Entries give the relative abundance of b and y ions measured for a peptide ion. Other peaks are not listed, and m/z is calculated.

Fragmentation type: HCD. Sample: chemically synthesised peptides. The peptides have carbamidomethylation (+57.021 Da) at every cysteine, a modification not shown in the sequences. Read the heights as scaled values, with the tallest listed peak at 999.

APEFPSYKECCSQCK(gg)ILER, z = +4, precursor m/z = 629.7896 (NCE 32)
[169.097, 290] b2
[175.119, 509] y1
[298.140, 370] b3
[304.162, 390] y2
[417.246, 969] y3
[445.208, 190] b4
[466.753, 200] y6^2
[530.330, 999] y4
[691.317, 699] y15^3
[734.329, 220] y10^2
[740.340, 140] y16^3
[772.468, 370] y5
[862.897, 170] y12^2
[932.498, 450] y6
[944.429, 170] y13^2
[987.945, 310] y14^2
[1036.472, 639] y15^2

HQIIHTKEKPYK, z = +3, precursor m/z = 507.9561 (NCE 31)
[147.113, 821] y1
[266.125, 899] b2
[310.176, 200] y2
[315.180, 699] b5^2
[365.703, 244] b6^2
[379.209, 422] b3
[396.734, 166] y6^2
[407.229, 588] y3
[447.258, 455] y7^2
[492.293, 644] b4
[494.272, 155] b8^2
[515.788, 255] y8^2
[535.324, 189] y4
[558.320, 389] b9^2
[572.330, 211] y9^2
[628.872, 799] y10^2
[629.352, 766] b5
[664.366, 455] y5
[688.378, 999] b11^2
[692.901, 555] y11^2
[792.461, 488] y6
[893.509, 500] y7
[1030.568, 144] y8
[1115.632, 133] b9
[1143.652, 122] y9

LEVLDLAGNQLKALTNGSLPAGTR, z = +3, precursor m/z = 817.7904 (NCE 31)
[175.119, 192] y1
[243.134, 999] b2
[342.202, 596] b3
[501.278, 519] y5
[570.313, 96] b5
[614.362, 58] y6
[683.390, 211] b13^2
[701.394, 77] y7
[758.416, 365] y8
[820.958, 58] y16^2
[849.468, 423] y17^2
[872.458, 403] y9
[884.987, 519] y18^2
[941.529, 269] y19^2
[973.506, 615] y10
[999.042, 653] y20^2
[1055.584, 519] y21^2
[1086.590, 269] y11
[1105.119, 288] y22^2
[1157.627, 327] y12
[1285.722, 211] y13

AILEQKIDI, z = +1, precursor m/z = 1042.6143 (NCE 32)
[185.128, 440] b2
[298.213, 519] b3
[427.255, 480] b4
[488.308, 500] y4
[555.314, 310] b5
[616.366, 150] y5
[683.409, 270] b6
[745.409, 90] y6
[796.493, 999] b7
[858.493, 60] y7
[911.520, 400] b8

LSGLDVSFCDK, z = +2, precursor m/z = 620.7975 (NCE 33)
[147.113, 90] y1
[201.123, 529] b2
[258.145, 360] b3
[262.140, 160] y2
[371.229, 40] b4
[422.170, 480] y3
[486.256, 70] b5
[564.255, 20] y10^2
[569.239, 350] y4
[585.324, 20] b6
[656.271, 999] y5
[755.339, 559] y6
[870.366, 969] y7
[983.450, 130] y8
[1040.472, 669] y9
[1127.504, 579] y10

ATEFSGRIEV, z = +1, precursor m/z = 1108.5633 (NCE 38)
[173.092, 441] b2
[302.135, 970] b3
[449.203, 264] b4
[536.235, 176] b5
[573.336, 206] y5
[593.257, 88] b6
[660.367, 176] y6
[749.358, 999] b7
[807.436, 646] y7
[862.442, 88] b8
[936.479, 118] y8
[991.484, 441] b9

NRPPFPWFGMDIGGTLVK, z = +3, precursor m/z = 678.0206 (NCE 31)
[147.113, 130] y1
[233.132, 30] b4^2
[246.181, 50] y2
[271.151, 150] b2
[306.666, 20] b5^2
[355.193, 190] b6^2
[359.265, 30] y3
[368.204, 50] b3
[448.232, 240] b7^2
[460.313, 30] y4
[517.334, 70] y5
[521.767, 170] b8^2
[550.277, 150] b9^2
[574.356, 420] y6
[612.325, 999] b5
[687.440, 240] y7
[709.378, 30] b6
[710.868, 50] y13^2
[802.467, 300] y8
[881.455, 30] y16^2
[895.457, 440] b7
[933.507, 130] y9
[990.529, 649] y10
[1042.526, 60] b8
[1099.547, 90] b9
[1137.597, 310] y11
[1323.677, 40] y12
[1345.615, 30] b11

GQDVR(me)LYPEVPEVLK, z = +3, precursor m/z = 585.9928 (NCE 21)
[186.087, 60] b2
[293.184, 20] y5^2
[423.727, 260] b7^2
[455.766, 500] y8^2
[472.253, 50] b8^2
[536.775, 50] b9^2
[537.297, 40] y9^2
[586.309, 999] b10^2
[683.383, 50] b6
[684.429, 50] y6
[728.432, 30] y12^2
[785.946, 290] y13^2
[813.472, 40] y7
[846.447, 230] b7
[910.524, 480] y8
[1072.542, 30] b9

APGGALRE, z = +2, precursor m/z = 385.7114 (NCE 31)
[169.097, 40] b2
[283.140, 20] b4
[304.162, 20] y2
[350.193, 360] y7^2
[417.246, 30] y3
[488.283, 20] y4
[545.304, 160] y5
[602.326, 999] y6
[699.378, 90] y7

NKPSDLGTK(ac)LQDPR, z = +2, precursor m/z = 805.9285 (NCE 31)
[175.119, 50] y1
[243.145, 60] b2
[272.172, 999] y2
[515.257, 20] y4
[628.341, 30] y5
[684.859, 80] y12^2
[748.907, 10] y13^2
[798.447, 40] y6
[899.495, 20] y7
[956.516, 120] y8
[1069.600, 60] y9
[1184.627, 30] y10
[1271.659, 40] y11
[1339.685, 140] b12
[1368.712, 400] y12

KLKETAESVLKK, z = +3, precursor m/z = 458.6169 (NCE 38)
[147.113, 947] y1
[242.186, 999] b2
[275.208, 789] y2
[370.281, 158] b3
[388.292, 578] y3
[487.360, 158] y4
[499.324, 105] b4
[566.832, 53] y10^2
[574.392, 578] y5
[671.409, 105] b6
[703.435, 263] y6
[774.472, 105] y7
[800.451, 53] b7
[875.520, 105] y8
[887.483, 105] b8
[986.552, 105] b9
[1004.562, 158] y9